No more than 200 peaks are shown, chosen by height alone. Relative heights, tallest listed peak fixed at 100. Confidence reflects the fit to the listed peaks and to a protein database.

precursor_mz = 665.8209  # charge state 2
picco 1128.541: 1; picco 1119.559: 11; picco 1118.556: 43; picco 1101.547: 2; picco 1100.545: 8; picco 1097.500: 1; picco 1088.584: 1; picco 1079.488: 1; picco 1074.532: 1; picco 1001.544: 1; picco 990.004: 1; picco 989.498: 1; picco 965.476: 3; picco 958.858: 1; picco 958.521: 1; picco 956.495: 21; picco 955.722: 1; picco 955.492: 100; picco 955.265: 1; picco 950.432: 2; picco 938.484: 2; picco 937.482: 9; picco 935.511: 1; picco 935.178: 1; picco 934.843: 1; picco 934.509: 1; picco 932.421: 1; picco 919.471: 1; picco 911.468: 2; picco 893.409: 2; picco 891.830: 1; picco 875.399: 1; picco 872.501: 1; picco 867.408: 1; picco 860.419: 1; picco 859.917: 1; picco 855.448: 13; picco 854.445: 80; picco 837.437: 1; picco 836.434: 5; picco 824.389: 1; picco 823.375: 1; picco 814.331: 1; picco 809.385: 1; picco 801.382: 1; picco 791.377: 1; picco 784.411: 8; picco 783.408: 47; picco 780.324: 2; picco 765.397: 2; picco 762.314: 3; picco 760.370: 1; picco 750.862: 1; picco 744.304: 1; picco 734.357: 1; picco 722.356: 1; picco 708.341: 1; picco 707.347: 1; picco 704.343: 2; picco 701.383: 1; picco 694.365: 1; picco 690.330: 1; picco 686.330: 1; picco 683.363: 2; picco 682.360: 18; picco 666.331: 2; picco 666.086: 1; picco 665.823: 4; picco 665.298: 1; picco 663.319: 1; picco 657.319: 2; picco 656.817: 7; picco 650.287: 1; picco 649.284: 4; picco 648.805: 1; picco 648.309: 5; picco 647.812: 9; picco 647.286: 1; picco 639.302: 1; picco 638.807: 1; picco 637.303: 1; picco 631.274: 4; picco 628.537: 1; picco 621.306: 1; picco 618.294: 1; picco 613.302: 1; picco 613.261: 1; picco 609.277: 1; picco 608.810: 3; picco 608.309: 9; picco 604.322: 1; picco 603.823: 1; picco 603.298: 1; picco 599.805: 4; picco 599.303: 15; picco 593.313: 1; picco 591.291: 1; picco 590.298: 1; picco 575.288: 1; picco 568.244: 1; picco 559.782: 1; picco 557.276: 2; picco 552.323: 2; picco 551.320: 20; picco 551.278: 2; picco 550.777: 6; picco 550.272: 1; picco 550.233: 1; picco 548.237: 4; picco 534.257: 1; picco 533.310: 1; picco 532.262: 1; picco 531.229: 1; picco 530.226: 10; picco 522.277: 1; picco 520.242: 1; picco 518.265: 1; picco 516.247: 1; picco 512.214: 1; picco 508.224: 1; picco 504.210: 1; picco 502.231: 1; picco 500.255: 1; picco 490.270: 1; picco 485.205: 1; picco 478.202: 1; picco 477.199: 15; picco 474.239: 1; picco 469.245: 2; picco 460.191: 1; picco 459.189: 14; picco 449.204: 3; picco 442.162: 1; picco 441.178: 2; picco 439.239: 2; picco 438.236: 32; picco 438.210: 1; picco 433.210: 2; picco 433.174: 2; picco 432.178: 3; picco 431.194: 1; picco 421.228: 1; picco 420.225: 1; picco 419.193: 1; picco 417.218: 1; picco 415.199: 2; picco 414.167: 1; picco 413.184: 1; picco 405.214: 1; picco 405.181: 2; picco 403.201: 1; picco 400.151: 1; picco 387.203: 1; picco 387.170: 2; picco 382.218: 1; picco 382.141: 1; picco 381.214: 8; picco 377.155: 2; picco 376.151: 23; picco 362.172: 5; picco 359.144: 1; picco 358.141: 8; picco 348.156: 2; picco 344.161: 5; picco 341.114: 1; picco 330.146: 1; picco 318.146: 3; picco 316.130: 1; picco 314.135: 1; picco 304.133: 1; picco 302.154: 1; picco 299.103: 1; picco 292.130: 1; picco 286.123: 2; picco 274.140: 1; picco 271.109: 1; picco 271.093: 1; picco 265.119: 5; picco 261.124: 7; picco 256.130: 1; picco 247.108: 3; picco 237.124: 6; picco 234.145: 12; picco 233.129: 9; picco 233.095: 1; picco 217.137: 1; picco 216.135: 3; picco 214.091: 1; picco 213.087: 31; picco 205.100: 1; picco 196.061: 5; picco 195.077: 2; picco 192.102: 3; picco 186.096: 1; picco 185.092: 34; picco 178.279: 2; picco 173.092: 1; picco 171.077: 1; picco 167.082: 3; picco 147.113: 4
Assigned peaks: y1 +K at 147.113, y2 +S at 234.145, y3 +F at 381.214, y4 +G at 438.236, y5 +I at 551.320, y6 +M at 682.360, y7 +T at 783.408, y8 +A at 854.445, y9 +T at 955.492, y10 +Y at 1118.556, y10 2+ at 559.782, y11 2+ +P at 608.309, b2 +DP at 213.087, b3 +Y at 376.151, b4 +T at 477.199, b5 +A at 548.237, b6 +T at 649.284, b7 +M at 780.324, b8 +I at 893.409, b9 +G at 950.432, b10 +F at 1097.500, y2-H2O at 216.135, y4-H2O at 420.225, y5-H2O at 533.310, y7-H2O at 765.397, y8-H2O at 836.434, y9-H2O at 937.482, y9-H2O 2+ at 469.245, y10-H2O at 1100.545, y10-H2O 2+ at 550.777, y11-H2O 2+ at 599.303, b2-H2O at 195.077, b3-H2O at 358.141, b4-H2O at 459.189, b5-H2O at 530.226, b6-H2O at 631.274, b7-H2O at 762.314, b8-H2O at 875.399, b9-H2O at 932.421, b10-H2O at 1079.488, a2 at 185.092, a3 at 348.156, a4 at 449.204, a5 at 520.242, precursor-H2O 2+ at 656.817, precursor 2+ at 665.823, internal TA at 173.092, internal GF at 205.100, internal TM at 233.095, internal PY-CO at 233.129, internal YT-CO at 237.124, internal YT-H2O at 247.108, internal TAT-H2O at 256.130, internal PY at 261.124, internal YT at 265.119, internal TAT at 274.140, internal ATM-H2O at 286.123, internal GFS at 292.130, internal MIG at 302.154, internal ATM at 304.133, internal PYT-H2O at 344.161, internal PYT at 362.172, internal TMIG at 403.201, internal TATM at 405.181, internal IGFS at 405.214, internal ATMI at 417.218, internal PYTA at 433.210, internal PYTAT at 534.257, internal PYTATM at 665.298, a2 13C at 186.096, b2 13C at 214.091, y2-H2O 13C at 217.137, b3-H2O 13C at 359.144, b3 13C at 377.155, y3 13C at 382.218, y4 13C at 439.239, b4-H2O 13C at 460.191, b4 13C at 478.202, b5-H2O 13C at 531.229, y10-H2O 2+ 13C at 551.278, y5 13C at 552.323, y11-H2O 2+ 13C at 599.805, y11 2+ 13C at 608.810, b6 13C at 650.287, precursor-H2O 2+ 13C at 657.319, precursor 2+ 13C at 666.331, y6 13C at 683.363, y7 13C at 784.411, y8-H2O 13C at 837.437, y8 13C at 855.448, y9-H2O 13C at 938.484, y9 13C at 956.495, y10-H2O 13C at 1101.547, y10 13C at 1119.559
ID: DPYTATMIGFSK
Probability correct: 0.99
Other candidates: none
Precursor mass error: -0.2 ppm; Species: Homo sapiens; Neutral mass: 1329.627 Da; Order taken from the database: none

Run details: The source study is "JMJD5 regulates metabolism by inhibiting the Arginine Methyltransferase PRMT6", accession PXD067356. Organisms in this study: Homo sapiens and Mus musculus. The sample: genotype: JMJD5 wild type. Protein cleavage by trypsin. Fragmentation: HCD; instrument: Orbitrap Fusion Lumos.